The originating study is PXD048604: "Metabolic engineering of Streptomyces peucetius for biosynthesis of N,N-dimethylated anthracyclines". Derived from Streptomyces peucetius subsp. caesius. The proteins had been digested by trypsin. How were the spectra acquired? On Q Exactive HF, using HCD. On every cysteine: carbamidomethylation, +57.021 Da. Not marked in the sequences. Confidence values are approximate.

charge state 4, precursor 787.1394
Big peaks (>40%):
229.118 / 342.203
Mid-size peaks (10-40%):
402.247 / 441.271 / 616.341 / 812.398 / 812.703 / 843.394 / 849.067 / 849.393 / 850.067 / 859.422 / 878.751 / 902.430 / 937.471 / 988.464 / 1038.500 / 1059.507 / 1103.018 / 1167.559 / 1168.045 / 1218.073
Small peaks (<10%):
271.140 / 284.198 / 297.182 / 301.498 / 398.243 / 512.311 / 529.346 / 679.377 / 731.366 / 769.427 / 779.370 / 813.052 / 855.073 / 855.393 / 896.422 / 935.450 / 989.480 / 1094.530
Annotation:
402.247: y3
616.341: y5
731.366: y6
859.422: y7
988.464: y8
1059.507: y9
937.471: y16 2+
1038.500: y18 2+
1103.018: y19 2+
1167.559: y20 2+
1218.073: y21 2+
855.073: y22 3+
878.751: y23 3+
902.430: y24 3+
935.450: y25 3+
229.118: b2
342.203: b3
441.271: b4
512.311: b5
1094.530: y19-NH3 2+
271.140: int AAQ
284.198: int LVA
Rank 1: DLLVAAQTEESDTAREQTKAEQDVDQVR
Estimated probability: 99%
Modifications: none
Chemical formula: C128H213N39O53
Precursor error: +3.6 ppm
Bond coverage: 16 of 27
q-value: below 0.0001
Protein: C4-type zinc ribbon domain-containing protein (OGH68_10120, A0ABY6IJV6)
Residues: 49-76
Protein's organism: Streptomyces peucetius
Observed mass: 3144.528 Da
Residues whose order the peaks leave open: D1-L2, S11-D12, T13-K19, V24-D25, Q26-R28